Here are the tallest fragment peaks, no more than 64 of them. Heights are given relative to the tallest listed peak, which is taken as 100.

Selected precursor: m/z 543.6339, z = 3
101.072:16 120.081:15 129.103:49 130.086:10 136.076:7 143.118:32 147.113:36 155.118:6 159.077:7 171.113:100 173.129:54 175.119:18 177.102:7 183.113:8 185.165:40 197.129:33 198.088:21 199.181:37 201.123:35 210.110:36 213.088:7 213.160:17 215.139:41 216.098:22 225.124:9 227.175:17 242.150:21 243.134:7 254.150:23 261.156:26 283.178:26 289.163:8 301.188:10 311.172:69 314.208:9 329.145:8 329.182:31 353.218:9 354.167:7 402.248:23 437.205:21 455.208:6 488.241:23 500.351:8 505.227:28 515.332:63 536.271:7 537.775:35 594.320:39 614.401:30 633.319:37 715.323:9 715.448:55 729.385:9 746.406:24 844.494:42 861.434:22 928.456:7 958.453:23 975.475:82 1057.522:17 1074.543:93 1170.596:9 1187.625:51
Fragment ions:
ion	m/z
y1-H2O	129.103
y1-NH3	130.086
a2	143.118
y1	147.113
AS internal	159.077
b2	171.113
SI-CO internal	173.129
SI-H2O internal	183.113
IV-CO internal	185.165
GAS-H2O internal	198.088
II-CO internal	199.181
SI internal	201.123
IV internal	213.160
GAS internal	216.098
II internal	227.175
b3	242.150
y2	261.156
a4	301.188
b4-H2O	311.172
SII internal	314.208
VND internal	329.145
b4	329.182
y8 2+	488.241
y4	505.227
y9 2+	537.775
y10 2+	594.320
y5	633.319
y6-NH3	729.385
y6	746.406
y7	861.434
y8-NH3	958.453
y8	975.475
y9-NH3	1057.522
y9	1074.543
y10-NH3	1170.596
y10	1187.625
Best hit: LGASIIVNDIKDENK, 0.99
Formula: C70H121N19O25
Theoretical neutral mass: 1627.8781 Da
Backbone bonds with an ion: 12 of 14
Organism: Clostridioides difficile
Neutral mass: 1627.880 Da

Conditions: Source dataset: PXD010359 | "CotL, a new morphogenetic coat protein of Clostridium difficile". The biological material was derived from Clostridioides difficile 630. Spore protein pellets in 8 M urea/100 mM NH4HCO3, sonicated, reduced (TCEP), alkylated (iodoacetamide), digested with Lys-C then trypsin, C18 desalted; nLC-1000 coupled to Q Exactive HF, DDA. Sample details: strain: 630; material: spores; extract: total spore proteins, urea 8 M. Digestion: trypsin. Instrument: Q Exactive HF, HCD.